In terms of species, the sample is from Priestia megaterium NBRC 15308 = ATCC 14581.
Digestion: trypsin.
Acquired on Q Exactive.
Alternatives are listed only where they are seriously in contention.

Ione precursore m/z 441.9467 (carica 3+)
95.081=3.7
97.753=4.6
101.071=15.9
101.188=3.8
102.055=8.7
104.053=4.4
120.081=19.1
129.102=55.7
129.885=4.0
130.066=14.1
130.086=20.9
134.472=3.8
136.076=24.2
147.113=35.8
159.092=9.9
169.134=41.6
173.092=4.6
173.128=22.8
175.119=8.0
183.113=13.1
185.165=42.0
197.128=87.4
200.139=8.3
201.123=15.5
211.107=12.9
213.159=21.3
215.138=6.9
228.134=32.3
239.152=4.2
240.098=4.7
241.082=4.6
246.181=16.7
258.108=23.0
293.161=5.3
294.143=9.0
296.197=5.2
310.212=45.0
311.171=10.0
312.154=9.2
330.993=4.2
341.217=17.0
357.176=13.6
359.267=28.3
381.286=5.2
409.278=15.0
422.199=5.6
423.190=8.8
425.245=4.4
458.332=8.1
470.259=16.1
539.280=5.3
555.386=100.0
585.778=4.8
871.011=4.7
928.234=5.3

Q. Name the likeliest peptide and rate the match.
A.
  IVQEVTVPVIVK, 0.99

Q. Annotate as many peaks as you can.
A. 101.07 -> Q immonium | 102.06 -> E immonium | 129.10 -> y1-H2O | 130.09 -> y1-NH3 | 147.11 -> y1 | 185.17 -> a2 | 213.16 -> b2 | 246.18 -> y2 | 296.20 -> int VPV | 310.21 -> int PVI | 341.22 -> b3 | 357.18 -> int VQE | 359.27 -> y3 | 409.28 -> int VPVI | 458.33 -> y4 | 470.26 -> b4 | 555.39 -> y5

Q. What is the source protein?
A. Isopentenyl-diphosphate delta-isomerase (fni, A0A0B6AL84), residues 173 to 184.

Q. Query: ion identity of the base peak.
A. m/z 555.386 represents y5, namely the last 5 residues (PVIVK), charge 1+.

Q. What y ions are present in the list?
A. y1, y2, y3, y4 and y5.

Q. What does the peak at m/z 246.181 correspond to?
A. Peak m/z 246.181 -> y2: the last 2 residues (VK), charge 1+.